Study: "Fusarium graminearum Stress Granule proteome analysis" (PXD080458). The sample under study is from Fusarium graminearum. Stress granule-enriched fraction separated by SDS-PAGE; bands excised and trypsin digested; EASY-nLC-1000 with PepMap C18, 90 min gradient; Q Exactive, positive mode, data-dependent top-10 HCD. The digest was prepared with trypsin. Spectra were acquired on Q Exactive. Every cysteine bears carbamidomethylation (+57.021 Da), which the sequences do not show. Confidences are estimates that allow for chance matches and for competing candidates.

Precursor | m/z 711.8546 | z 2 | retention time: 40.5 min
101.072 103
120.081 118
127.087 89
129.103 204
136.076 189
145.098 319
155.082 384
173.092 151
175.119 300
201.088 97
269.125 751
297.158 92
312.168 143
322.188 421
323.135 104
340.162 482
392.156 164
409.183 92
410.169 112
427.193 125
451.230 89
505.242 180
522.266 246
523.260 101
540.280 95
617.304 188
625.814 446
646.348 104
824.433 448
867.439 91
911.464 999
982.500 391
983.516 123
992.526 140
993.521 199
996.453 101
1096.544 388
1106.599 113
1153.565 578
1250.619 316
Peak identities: imm. F (120.081), imm. Y (136.076), a2 (145.098), b2-H2O (155.082), b2 (173.092), y1 (175.119), int. PGN (269.125), y2 (322.188), int. APGN (340.162), int. PGNAS (427.193), y3 (451.230), int. PGNASL (540.280), y11-NH3++ (617.304), y11++ (625.814), y6 (824.433), y7 (911.464), y8 (982.500), y9 (1096.544), y10 (1153.565), y11 (1250.619)
Candidate: TAPGNASLPYEFR
Conf.: 99%
Mods: none | Formula: C64H95N17O20 | Mass error: +0.5 ppm | Intensity explained: 73% | Cleavages seen: 9 of 12 | Protein: Mitochondrial inner membrane magnesium transporter MRS2 (MRS2, Q4I298) | Position in protein: 267-279